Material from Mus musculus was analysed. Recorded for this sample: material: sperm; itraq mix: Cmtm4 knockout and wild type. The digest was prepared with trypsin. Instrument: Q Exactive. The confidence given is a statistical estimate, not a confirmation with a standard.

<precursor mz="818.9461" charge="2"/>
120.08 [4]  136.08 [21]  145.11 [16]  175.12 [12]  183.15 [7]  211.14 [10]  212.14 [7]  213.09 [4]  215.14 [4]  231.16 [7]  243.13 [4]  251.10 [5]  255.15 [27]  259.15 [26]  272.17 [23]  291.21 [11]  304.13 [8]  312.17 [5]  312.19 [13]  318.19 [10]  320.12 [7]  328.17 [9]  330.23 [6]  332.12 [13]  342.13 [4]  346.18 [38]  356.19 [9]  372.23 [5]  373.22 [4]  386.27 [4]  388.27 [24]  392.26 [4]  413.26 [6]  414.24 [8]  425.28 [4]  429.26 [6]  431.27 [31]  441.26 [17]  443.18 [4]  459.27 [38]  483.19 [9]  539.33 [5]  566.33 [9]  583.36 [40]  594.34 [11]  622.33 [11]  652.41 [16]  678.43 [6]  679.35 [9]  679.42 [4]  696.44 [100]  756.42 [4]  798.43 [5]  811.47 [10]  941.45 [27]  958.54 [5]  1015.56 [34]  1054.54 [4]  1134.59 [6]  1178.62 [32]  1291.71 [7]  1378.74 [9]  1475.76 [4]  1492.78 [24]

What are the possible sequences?
(+144.10)-NSLYGFDIPLTPR, secure

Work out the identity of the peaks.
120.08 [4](immonium F)  136.08 [21](immonium Y)  145.11 [16](whole tag)  175.12 [12](y1)  183.15 [7](internal IP-CO)  211.14 [10](internal IP)  212.14 [7](unassigned)  213.09 [4](unassigned)  215.14 [4](internal LT)  231.16 [7](a1)  243.13 [4](unassigned)  251.10 [5](unassigned)  255.15 [27](y2-NH3)  259.15 [26](b1)  272.17 [23](y2)  291.21 [11](unassigned)  304.13 [8](unassigned)  312.17 [5](unassigned)  312.19 [13](internal PLT)  318.19 [10](a2)  320.12 [7](internal GFD)  328.17 [9](b2-H2O)  330.23 [6](unassigned)  332.12 [13](unassigned)  342.13 [4](unassigned)  346.18 [38](b2)  356.19 [9](y3-NH3)  372.23 [5](unassigned)  373.22 [4](y3)  386.27 [4](unassigned)  388.27 [24](unassigned)  392.26 [4](unassigned)  413.26 [6](unassigned)  414.24 [8](unassigned)  425.28 [4](internal IPLT)  429.26 [6](unassigned)  431.27 [31](a3)  441.26 [17](b3-H2O)  443.18 [4](unassigned)  459.27 [38](b3)  483.19 [9](internal YGFD)  539.33 [5](unassigned)  566.33 [9](y5-NH3)  583.36 [40](y5)  594.34 [11](a4)  622.33 [11](b4)  652.41 [16](unassigned)  678.43 [6](y6-H2O)  679.35 [9](b5)  679.42 [4](y6-NH3)  696.44 [100](y6)  756.42 [4](unassigned)  798.43 [5](unassigned)  811.47 [10](y7)  941.45 [27](b7)  958.54 [5](y8)  1015.56 [34](y9)  1054.54 [4](b8)  1134.59 [6](unassigned)  1178.62 [32](y10)  1291.71 [7](y11)  1378.74 [9](y12)  1475.76 [4](unassigned)  1492.78 [24](unassigned)